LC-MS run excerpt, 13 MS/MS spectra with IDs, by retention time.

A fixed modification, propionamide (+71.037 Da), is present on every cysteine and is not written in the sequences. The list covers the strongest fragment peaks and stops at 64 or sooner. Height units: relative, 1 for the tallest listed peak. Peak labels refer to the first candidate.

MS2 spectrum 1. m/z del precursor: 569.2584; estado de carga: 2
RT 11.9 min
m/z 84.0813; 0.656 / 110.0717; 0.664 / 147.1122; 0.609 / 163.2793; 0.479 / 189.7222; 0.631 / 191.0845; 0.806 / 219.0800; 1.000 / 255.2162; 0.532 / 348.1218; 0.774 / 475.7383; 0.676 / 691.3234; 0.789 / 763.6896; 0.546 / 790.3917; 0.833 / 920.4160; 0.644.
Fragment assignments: 147.1122 = y(1) | 691.3234 = y(6) | 790.3917 = y(7) | 219.0800 = b(2) | 348.1218 = b(3) | 191.0845 = a(2) | 84.0813 = imm. K-17
Sequence: M(+15.99)AEVSAEEQK (confidence 90%)
Modified residues: oxidation on M1 | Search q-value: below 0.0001 | From protein: UBA domain containing 1 (UBAC1, A0AAA9S2J4) | Position in protein: 103-112

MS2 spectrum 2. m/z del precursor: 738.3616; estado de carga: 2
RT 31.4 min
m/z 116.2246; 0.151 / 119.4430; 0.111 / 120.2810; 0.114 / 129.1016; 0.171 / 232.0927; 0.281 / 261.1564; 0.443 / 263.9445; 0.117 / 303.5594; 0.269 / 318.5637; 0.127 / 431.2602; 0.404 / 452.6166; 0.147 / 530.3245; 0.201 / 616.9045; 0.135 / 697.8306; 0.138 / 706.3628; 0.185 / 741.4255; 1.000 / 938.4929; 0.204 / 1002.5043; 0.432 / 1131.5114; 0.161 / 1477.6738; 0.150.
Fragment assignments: 261.1564 = y(2) | 431.2602 = y(4) | 530.3245 = y(5) | 741.4255 = y(7) | 1002.5043 = y(9) | 232.0927 = b(3) | 129.1016 = y(1)-18 | 706.3628 = p-64(2+)
Sequence: SGSLENM(+15.99)PNVGINK (confidence 90%)
Modified residues: oxidation on M7 | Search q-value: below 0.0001 | From protein: Biliverdin reductase A (BLVRA, A0AAA9T1Q1) | Position in protein: 259-272

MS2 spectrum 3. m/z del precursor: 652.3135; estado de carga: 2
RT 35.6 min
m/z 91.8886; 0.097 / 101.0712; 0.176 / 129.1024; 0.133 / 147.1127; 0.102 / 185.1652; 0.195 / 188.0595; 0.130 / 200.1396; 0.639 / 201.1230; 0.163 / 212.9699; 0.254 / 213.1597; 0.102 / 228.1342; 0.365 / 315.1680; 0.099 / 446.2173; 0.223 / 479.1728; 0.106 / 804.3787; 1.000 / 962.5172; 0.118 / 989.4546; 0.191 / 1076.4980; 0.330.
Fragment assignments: 446.2173 = y(3) | 804.3787 = y(6) | 989.4546 = y(8) | 1076.4980 = y(9) | 228.1342 = b(2) | 315.1680 = b(3) | 200.1396 = a(2) | 201.1230 = internal LS | 101.0712 = imm. Q
Sequence: NLSGQPNFPCR (confidence 90%)
Modified residues: only the fixed ones | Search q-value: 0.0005 | From protein: Transmembrane 9 superfamily member (TM9SF3, E1BMF1) | Position in protein: 417-427

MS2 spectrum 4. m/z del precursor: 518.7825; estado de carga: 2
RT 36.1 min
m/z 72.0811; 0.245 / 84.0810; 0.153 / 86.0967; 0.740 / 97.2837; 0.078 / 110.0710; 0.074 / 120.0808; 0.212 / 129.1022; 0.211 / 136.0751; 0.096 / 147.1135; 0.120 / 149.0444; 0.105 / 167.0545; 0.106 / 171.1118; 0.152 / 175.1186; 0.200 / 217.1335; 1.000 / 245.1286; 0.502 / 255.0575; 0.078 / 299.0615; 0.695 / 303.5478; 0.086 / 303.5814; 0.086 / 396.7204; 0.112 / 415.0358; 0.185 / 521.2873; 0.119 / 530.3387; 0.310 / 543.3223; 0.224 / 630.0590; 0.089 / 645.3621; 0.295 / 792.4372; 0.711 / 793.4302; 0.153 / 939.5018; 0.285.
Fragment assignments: 175.1186 = y(1) | 530.3387 = y(4) | 645.3621 = y(5) | 792.4372 = y(6) | 396.7204 = y(6)(2+) | 939.5018 = y(7) | 245.1286 = b(2) | 217.1335 = a(2) | 72.0811 = imm. V | 84.0810 = imm. K-17 | 120.0808 = imm. F
Sequence: PFFDVQKR (confidence 99%)
Modified residues: none | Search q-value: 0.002 | From protein: NADH dehydrogenase [ubiquinone] iron-sulfur protein 5 (NDUFS5, Q02379) | Position in protein: 2-9

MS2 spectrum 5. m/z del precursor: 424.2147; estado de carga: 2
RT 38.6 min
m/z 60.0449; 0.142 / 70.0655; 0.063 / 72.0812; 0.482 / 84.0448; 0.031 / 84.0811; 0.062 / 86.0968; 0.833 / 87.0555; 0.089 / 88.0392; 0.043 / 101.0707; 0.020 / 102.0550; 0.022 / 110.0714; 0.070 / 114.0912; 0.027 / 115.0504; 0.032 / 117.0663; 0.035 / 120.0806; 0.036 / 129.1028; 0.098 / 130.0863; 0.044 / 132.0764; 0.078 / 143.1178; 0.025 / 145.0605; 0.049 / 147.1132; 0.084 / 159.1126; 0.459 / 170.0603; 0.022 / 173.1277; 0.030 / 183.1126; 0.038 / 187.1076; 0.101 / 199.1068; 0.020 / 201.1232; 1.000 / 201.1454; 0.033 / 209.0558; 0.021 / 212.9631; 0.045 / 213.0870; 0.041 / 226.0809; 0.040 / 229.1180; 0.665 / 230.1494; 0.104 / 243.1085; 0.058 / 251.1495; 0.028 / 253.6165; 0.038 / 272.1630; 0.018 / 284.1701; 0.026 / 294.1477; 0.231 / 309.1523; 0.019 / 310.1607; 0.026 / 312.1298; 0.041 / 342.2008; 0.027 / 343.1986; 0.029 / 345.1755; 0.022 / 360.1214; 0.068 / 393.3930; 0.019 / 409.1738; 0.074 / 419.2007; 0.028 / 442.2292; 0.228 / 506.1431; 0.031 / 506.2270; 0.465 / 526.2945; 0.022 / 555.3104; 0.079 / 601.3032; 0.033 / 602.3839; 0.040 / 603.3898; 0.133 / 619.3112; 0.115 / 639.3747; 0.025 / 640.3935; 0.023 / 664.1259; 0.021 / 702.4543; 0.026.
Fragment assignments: 147.1132 = y(1) | 294.1477 = y(2) | 409.1738 = y(3) | 506.2270 = y(4) | 253.6165 = y(4)(2+) | 619.3112 = y(5) | 310.1607 = y(5)(2+) | 229.1180 = b(2) | 342.2008 = b(3) | 129.1028 = y(1)-18 | 130.0863 = y(1)-17 | 230.1494 = y(2)-64 | 345.1755 = y(3)-64 | 442.2292 = y(4)-64 | 555.3104 = y(5)-64 | 601.3032 = y(5)-18 | 88.0392 = a(1) | 201.1232 = a(2) | 213.0870 = internal PD | 360.1214 = internal PDM(+15.99) | 70.0655 = imm. P | 84.0811 = imm. K-17 | 86.0968 = imm. L/I
Sequence: DLLPDM(+15.99)K (confidence 99%)
Modified residues: oxidation on M6 | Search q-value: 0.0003 | From protein: RNASET2 protein (RNASET2, Q0III8) | Position in protein: 129-135

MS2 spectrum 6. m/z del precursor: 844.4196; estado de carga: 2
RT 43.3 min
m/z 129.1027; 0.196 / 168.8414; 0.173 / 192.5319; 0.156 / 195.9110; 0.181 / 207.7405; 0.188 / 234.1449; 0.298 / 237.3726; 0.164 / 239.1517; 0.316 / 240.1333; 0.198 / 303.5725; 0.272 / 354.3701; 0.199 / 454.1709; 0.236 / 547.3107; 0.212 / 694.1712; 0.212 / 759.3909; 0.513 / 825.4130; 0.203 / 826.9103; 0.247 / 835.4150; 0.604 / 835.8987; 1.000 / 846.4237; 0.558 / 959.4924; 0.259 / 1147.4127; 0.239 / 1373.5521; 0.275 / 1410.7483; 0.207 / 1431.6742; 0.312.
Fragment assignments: 234.1449 = y(2) | 547.3107 = y(5) | 759.3909 = y(7) | 846.4237 = y(8) | 1431.6742 = y(13) | 129.1027 = y(1)-18 | 239.1517 = b(2)-18 | 240.1333 = b(2)-17 | 835.4150 = p-18(2+) | 835.8987 = p-17(2+)
Sequence: QKGDWNLSPDAEISK (confidence 90%)
Modified residues: none | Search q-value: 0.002 | From protein: D-aspartate oxidase (DDO, P31228) | Position in protein: 238-252

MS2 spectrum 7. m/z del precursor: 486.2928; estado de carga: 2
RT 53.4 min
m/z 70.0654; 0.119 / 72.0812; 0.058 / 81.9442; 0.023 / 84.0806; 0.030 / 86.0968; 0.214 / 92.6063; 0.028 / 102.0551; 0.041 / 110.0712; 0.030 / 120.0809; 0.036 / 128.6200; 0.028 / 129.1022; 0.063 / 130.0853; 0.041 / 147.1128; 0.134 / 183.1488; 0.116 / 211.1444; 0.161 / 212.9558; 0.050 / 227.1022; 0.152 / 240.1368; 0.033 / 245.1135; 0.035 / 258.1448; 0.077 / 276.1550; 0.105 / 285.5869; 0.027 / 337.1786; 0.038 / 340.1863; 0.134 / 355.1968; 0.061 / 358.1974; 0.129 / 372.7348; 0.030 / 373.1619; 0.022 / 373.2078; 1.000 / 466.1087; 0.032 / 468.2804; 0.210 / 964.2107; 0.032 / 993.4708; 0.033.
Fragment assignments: 147.1128 = y(1) | 276.1550 = y(2) | 373.2078 = b(4) | 129.1022 = y(1)-18 | 130.0853 = y(1)-17 | 258.1448 = y(2)-18 | 355.1968 = b(4)-18 | 468.2804 = b(5)-18 | 183.1488 = internal LP-28 | 211.1444 = internal LP | 227.1022 = internal PE | 340.1863 = internal LPE | 70.0654 = imm. P | 72.0812 = imm. V | 84.0806 = imm. K-17 | 86.0968 = imm. L/I | 102.0551 = imm. E
Sequence: VSVSLLPEK (confidence 90%)
Modified residues: none | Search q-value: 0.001 | From protein: Microtubule actin crosslinking factor 1 (MACF1, A0AAA9T0L5) | Position in protein: 3279-3287

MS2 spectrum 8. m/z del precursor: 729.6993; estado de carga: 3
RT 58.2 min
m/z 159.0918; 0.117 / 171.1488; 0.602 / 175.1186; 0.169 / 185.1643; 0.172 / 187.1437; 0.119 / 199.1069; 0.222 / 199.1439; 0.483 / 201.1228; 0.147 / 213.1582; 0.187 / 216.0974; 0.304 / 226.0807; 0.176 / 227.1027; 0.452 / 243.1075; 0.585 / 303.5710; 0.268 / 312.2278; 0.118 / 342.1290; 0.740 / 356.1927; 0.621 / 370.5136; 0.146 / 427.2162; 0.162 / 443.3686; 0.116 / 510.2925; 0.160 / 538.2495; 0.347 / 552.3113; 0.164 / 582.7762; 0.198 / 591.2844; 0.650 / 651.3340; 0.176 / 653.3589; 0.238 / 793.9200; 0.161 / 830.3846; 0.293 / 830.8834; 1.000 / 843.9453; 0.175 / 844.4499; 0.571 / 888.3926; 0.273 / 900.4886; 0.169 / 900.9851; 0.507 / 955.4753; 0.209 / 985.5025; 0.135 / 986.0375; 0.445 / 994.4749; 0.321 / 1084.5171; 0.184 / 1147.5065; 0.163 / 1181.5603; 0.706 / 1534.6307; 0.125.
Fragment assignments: 510.2925 = y(4) | 955.4753 = y(8) | 1084.5171 = y(9) | 1181.5603 = y(10) | 591.2844 = y(10)(2+) | 243.1075 = b(2) | 356.1927 = b(3) | 552.3113 = b(5) | 582.7762 = y(10)-17(2+) | 226.0807 = b(2)-17 | 342.1290 = internal PED | 538.2495 = internal PVPED | 651.3340 = internal PVPEDI
Sequence: NQLPVPEDIPENTETVYTK (confidence 90%)
Modified residues: none | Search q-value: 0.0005 | From protein: Solute carrier family 23 member 1 (SLC23A1, A0AAA9TVF2) | Position in protein: 620-638

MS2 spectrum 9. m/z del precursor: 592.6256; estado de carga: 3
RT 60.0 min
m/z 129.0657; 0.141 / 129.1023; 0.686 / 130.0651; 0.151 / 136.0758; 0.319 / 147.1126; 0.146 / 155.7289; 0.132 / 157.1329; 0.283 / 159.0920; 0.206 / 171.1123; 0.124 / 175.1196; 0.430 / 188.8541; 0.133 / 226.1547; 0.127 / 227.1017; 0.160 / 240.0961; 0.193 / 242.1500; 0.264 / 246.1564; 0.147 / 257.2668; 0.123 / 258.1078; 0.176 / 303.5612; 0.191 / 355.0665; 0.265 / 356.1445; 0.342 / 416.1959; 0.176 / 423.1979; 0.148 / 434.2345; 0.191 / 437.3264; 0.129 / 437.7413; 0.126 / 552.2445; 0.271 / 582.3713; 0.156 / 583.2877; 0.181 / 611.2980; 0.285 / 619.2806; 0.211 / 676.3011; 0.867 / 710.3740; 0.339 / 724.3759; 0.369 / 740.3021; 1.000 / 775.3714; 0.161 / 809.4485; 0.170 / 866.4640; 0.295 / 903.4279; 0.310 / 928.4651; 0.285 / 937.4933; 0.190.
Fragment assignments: 175.1196 = y(1) | 423.1979 = y(3) | 552.2445 = y(4) | 740.3021 = y(6) | 242.1500 = b(2) | 710.3740 = b(6) | 809.4485 = b(7) | 866.4640 = b(8) | 937.4933 = b(9) | 356.1445 = internal PEE
Sequence: QLLPEEVGAVGMETM(+15.99)R (confidence 98%)
Modified residues: oxidation on M15 | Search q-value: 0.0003 | From protein: Probable D-lactate dehydrogenase, mitochondrial (LDHD, A0AAA9SMC1) | Position in protein: 477-492

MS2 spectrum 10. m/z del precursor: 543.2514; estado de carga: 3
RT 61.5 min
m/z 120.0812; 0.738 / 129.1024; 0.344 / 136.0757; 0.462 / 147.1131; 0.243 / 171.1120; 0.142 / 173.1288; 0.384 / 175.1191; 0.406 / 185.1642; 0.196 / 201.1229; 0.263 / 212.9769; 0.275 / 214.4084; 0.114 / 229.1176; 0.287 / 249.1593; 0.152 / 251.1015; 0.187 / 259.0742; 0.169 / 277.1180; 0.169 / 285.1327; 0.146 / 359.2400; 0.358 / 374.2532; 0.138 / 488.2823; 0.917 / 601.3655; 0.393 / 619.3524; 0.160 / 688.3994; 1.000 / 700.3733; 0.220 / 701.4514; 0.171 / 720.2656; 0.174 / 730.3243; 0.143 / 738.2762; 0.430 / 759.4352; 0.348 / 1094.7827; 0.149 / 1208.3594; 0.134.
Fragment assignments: 175.1191 = y(1) | 359.2400 = y(3) | 488.2823 = y(4) | 601.3655 = y(5) | 688.3994 = y(6) | 759.4352 = y(7) | 738.2762 = b(6) | 259.0742 = b(2)-17 | 720.2656 = b(6)-18 | 173.1288 = internal SL-28 | 201.1229 = internal SL | 277.1180 = internal FE | 120.0812 = imm. F
Sequence: QM(+15.99)FEGEMASLEALR (confidence 99%)
Modified residues: oxidation on M2 | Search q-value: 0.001 | From protein: protein-ribulosamine 3-kinase (FN3K, A0AAA9TNS6) | Position in protein: 50-63

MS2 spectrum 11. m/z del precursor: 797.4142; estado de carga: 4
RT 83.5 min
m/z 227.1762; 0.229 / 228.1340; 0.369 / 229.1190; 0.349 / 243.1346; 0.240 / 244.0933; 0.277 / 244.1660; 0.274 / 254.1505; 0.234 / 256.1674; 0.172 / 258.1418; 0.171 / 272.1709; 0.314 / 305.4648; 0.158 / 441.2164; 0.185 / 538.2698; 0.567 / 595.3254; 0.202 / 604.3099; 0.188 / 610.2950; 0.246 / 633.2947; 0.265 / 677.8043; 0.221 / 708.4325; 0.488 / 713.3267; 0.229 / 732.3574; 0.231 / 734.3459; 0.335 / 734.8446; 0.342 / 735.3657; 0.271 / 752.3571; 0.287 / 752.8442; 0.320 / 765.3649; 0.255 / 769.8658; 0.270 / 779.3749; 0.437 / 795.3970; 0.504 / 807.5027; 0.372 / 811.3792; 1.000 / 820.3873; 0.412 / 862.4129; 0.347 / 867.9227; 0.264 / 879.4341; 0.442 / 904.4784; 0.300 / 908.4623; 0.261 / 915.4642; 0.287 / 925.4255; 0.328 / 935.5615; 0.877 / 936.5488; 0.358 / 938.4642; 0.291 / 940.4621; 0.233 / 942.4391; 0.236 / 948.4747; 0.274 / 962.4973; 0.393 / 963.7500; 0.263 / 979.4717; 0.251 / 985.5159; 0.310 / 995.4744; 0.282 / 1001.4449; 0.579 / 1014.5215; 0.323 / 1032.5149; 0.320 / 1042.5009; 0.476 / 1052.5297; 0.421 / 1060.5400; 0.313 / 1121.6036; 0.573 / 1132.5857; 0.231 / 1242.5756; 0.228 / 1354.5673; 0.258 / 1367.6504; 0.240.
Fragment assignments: 708.4325 = y(6) | 807.5027 = y(7) | 935.5615 = y(9) | 677.8043 = b(11)(2+) | 734.3459 = b(12)(2+) | 769.8658 = b(13)(2+) | 820.3873 = b(14)(2+) | 1032.5149 = b(9)-64 | 811.3792 = b(14)-18(2+) | 867.9227 = b(15)-18(2+) | 228.1340 = internal GAV | 244.0933 = internal DAG | 734.8446 = b(12)(2+) iso1
Sequence: LAELM(+15.99)EQHQEELATIEALDAGAVYTLALK (confidence 90%)
Modified residues: oxidation on M5 | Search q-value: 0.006 | From protein: 10-formyltetrahydrofolate dehydrogenase (ALDH1L1, E1BMG9) | Position in protein: 492-520

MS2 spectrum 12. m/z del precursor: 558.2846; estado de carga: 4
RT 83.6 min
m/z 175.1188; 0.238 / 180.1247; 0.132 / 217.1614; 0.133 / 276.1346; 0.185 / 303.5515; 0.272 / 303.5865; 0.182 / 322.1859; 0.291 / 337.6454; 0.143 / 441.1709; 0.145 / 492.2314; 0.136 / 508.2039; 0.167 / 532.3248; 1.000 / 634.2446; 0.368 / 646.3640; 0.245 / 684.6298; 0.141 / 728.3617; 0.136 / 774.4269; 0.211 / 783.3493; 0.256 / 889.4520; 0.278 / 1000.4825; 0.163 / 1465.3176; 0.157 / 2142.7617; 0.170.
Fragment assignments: 175.1188 = y(1) | 322.1859 = y(2) | 532.3248 = y(4) | 646.3640 = y(5) | 774.4269 = y(6) | 889.4520 = y(7) | 783.3493 = b(8) | 1000.4825 = y(8)-17 | 508.2039 = b(5)-18 | 276.1346 = internal FQ
Sequence: EPSPDSGLLGLFQDQNPLFR (confidence 90%)
Modified residues: none | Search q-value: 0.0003 | From protein: Isochorismatase domain-containing protein 2 (ISOC2, Q32KX0) | Position in protein: 185-204

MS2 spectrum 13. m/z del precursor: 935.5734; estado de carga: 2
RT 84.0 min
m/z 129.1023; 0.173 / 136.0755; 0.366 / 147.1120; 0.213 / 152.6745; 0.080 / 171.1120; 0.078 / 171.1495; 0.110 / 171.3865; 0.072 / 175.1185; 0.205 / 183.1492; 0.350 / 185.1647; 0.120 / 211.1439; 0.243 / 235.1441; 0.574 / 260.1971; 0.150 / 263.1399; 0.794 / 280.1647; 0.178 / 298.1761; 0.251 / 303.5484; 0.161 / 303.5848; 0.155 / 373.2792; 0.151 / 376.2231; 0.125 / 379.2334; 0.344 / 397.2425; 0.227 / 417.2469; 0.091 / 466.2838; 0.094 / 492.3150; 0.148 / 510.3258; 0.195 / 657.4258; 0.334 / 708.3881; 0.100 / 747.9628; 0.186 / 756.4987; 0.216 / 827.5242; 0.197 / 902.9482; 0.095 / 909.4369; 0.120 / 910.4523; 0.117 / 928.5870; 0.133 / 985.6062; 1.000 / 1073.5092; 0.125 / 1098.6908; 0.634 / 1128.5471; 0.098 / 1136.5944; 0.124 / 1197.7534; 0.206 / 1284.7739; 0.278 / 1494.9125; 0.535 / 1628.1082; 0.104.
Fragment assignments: 147.1120 = y(1) | 260.1971 = y(2) | 373.2792 = y(3) | 657.4258 = y(7) | 756.4987 = y(8) | 827.5242 = y(9) | 928.5870 = y(10) | 985.6062 = y(11) | 1098.6908 = y(12) | 1197.7534 = y(13) | 1284.7739 = y(14) | 1494.9125 = y(16) | 747.9628 = y(16)(2+) | 263.1399 = b(2) | 376.2231 = b(3) | 129.1023 = y(1)-18 | 235.1441 = a(2) | 171.1120 = internal LG | 183.1492 = internal LP-28 | 211.1439 = internal LP | 280.1647 = internal PLS-18 | 298.1761 = internal PLS | 397.2425 = internal PLSV | 510.3258 = internal PLSVL | 136.0755 = imm. Y
Sequence: YVLPLSVLGTAVGGAVLLK (confidence 99%)
Modified residues: none | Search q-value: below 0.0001 | From protein: Retinol dehydrogenase 13 (RDH13, A0AAA9SGR5) | Position in protein: 4-22

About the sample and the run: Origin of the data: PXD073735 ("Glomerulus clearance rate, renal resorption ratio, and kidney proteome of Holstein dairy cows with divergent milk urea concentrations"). In terms of species, the sample is from Bos taurus. Experimental condition: strain: German Holstein; material: kidney cortex and medulla; medium: total mixed ration, 15% crude protein. Peptides were produced with trypsin as the protease. Which instrument? Q Exactive HF.